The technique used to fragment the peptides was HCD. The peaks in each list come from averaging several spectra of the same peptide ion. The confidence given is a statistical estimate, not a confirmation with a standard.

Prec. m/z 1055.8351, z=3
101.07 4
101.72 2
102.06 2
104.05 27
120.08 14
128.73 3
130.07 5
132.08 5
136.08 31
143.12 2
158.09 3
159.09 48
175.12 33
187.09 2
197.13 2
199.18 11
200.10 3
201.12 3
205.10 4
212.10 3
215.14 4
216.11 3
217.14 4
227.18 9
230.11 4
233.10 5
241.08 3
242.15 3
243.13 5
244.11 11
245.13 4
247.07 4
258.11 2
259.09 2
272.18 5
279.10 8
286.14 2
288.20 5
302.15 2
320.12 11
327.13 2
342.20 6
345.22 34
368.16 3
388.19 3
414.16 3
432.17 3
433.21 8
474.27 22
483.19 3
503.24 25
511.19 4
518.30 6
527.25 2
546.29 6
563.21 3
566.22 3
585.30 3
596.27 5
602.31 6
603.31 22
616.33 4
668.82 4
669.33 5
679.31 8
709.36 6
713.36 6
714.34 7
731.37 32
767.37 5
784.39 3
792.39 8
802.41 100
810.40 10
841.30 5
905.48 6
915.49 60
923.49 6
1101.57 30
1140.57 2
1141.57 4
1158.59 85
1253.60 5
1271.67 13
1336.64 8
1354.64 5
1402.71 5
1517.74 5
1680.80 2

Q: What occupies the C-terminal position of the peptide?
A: Arginine (R)

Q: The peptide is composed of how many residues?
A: It has 27 residues.

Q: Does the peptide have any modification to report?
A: None to report.

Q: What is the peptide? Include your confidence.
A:
- LLDGFYTLSDQTMYDMLGWLAQEEGIR 0.99

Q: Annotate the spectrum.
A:
175.12  y1
288.20  y2
345.22  y3
474.27  y4
603.31  y5
731.37  y6
802.41  y7
915.49  y8
1101.57  y9
1158.59  y10
1271.67  y11
1402.71  y12
1517.74  y13
1680.80  y14
227.18  b2
342.20  b3
546.29  b5
709.36  b6
810.40  b7
923.49  b8
1253.60  b11
158.09  y1-NH3
585.30  y5-H2O
713.36  y6-H2O
714.34  y6-NH3
784.39  y7-H2O
1140.57  y10-H2O
1141.57  y10-NH3
792.39  b7-H2O
905.48  b8-H2O
1336.64  b12-H2O
199.18  a2
518.30  a5
197.13  int(TL-H2O)
200.10  int(AQ)
201.12  int(LS)
205.10  int(GF)
212.10  int(QT-H2O)
215.14  int(TL)
216.11  int(GW-CO)
217.14  int(ML-CO)
230.11  int(QT)
233.10  int(TM)
241.08  int(EE-H2O)
244.11  int(GW)
245.13  int(ML)
247.07  int(DM)
258.11  int(QE)
259.09  int(EE)
279.10  int(YD)
286.14  int(LDG)
302.15  int(MLG)
320.12  int(DGF)
368.16  int(GFY)
432.17  int(SDQT)
433.21  int(LDGF)
483.19  int(DGFY)
511.19  int(TMYD)
101.07  immonium Q
102.06  immonium E
104.05  immonium M
120.08  immonium F
136.08  immonium Y
159.09  immonium W

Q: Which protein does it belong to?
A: D-serine dehydratase (dsdA, P00926), residues 356 to 382.